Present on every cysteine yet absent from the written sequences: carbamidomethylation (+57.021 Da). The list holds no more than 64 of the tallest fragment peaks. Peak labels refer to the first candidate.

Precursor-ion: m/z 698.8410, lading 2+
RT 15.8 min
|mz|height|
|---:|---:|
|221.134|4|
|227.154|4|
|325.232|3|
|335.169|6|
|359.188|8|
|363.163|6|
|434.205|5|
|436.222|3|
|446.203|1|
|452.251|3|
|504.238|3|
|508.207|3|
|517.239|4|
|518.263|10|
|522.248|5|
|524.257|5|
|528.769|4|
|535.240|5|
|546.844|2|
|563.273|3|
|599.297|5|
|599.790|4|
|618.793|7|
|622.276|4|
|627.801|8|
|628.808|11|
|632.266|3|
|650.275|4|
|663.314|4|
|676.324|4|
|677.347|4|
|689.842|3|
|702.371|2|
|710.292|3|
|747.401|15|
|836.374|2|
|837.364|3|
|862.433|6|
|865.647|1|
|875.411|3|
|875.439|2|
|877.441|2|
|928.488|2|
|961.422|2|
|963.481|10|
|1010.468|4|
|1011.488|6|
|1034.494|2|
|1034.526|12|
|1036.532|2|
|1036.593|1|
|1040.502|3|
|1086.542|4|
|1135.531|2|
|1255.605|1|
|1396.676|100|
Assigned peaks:
  359.188 y3
  522.248 y4
  747.401 y6
  862.433 y7
  963.481 y8
  1034.526 y9
  599.297 y10(2+)
  627.801 y11(2+)
  663.314 y12(2+)
  363.163 b4
  434.205 b5
  650.275 b7
  875.439 b9
  1135.531 b11
  504.238 y4-H2O
  618.793 y11-H2O(2+)
  517.239 b6-H2O
  632.266 b7-H2O
  335.169 a4
  622.276 a7
  689.842 parent-H2O(2+)
  1396.676 parent
Rank 1: AAGYATDPKYPDK
Reliability: 99%
Calculated monoisotopic mass: 1395.6670 Da | Error: +0.3 ppm | Cleavages seen: 10 of 12 | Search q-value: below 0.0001 | Neutral mass: 1395.667 Da | Residues whose order the peaks leave open: P8-K9, D12-K13

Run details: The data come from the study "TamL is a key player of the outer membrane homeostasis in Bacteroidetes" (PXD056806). Sample origin: Flavobacterium johnsoniae. The sample: medium: CYE medium. The proteins had been digested by trypsin. Instrument used: timsTOF Pro.